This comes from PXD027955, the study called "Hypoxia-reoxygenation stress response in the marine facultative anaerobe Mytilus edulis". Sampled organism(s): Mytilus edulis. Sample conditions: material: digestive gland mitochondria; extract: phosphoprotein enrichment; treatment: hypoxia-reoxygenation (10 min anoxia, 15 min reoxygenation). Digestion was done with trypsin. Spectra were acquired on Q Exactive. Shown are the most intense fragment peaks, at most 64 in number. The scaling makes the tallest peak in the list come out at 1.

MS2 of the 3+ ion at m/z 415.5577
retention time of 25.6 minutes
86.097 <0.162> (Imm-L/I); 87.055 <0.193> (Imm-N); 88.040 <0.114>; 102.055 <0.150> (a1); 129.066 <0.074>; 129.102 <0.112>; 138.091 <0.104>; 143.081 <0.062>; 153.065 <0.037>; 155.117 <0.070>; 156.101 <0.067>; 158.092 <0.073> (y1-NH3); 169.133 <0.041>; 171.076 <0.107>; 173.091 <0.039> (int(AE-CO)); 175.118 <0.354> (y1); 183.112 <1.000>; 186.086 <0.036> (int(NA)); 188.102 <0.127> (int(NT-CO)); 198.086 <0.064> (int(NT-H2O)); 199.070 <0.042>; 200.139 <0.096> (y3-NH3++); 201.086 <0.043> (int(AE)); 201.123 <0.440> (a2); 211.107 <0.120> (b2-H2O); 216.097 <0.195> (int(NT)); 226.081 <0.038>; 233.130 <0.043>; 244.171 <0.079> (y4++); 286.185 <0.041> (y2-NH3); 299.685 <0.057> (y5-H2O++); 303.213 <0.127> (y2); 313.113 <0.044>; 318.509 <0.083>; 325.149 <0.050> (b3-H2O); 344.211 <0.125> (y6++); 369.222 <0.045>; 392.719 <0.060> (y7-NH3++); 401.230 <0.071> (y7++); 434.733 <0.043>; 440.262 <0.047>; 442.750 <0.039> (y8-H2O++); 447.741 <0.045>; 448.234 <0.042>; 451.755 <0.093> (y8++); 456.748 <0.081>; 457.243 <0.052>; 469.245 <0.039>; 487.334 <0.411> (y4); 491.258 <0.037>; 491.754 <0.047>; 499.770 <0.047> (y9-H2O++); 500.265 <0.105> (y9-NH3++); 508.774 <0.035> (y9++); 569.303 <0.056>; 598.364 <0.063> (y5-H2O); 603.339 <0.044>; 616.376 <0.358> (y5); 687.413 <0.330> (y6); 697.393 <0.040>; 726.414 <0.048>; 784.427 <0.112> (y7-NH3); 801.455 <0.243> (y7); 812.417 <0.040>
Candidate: EVNTNAEALKR 0.99
Modified residues: none | Formula: C51H89N17O19 | Calculated mass: 1243.6521 Da | Share of listed intensity explained: 62% | Backbone bonds with an ion: 8 of 10 | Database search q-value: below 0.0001 | Source protein: V-type proton ATPase subunit a (MEDL_43983, A0A8S3TBN6) | Protein positions: 111-121 | Organism: Mytilus edulis | Measured neutral mass: 1243.651 Da